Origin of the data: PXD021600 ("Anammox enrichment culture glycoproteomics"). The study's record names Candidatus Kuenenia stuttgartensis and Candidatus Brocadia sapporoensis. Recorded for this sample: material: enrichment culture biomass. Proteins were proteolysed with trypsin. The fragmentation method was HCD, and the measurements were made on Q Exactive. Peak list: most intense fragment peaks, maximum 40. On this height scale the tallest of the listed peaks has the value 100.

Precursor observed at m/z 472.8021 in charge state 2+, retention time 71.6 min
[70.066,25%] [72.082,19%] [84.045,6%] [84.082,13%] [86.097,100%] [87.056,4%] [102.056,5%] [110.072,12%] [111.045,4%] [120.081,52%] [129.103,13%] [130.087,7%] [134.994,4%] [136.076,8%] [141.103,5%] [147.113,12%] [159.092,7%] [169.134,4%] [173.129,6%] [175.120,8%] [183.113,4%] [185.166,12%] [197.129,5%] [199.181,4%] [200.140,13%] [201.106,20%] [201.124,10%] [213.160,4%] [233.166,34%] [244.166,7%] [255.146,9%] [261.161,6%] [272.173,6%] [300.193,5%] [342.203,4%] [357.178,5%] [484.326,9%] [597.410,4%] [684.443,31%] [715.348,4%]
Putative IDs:
1. FISIVLPR (99%)
Modified residues: none
Intensity explained: 68%
Cleavages seen: 5 of 7
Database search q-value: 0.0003
Species: Kuenenia stuttgartiensis
Stretches of unproven order: F1-I2, V5-L6
Fragment ions: y1 +R (175.120); y2 +P (272.173); y4 +VL (484.326); y5 +I (597.410); y6 +S (684.443); b2 +FI (261.161); y2-NH3 (255.146); a2 (233.166); internal IS-CO (173.129); internal IS-H2O (183.113); internal IV-CO (185.166); internal IS (201.124); internal IV (213.160); internal SIV (300.193); imm. P (70.066); imm. V (72.082); imm. L/I (86.097); imm. F (120.081)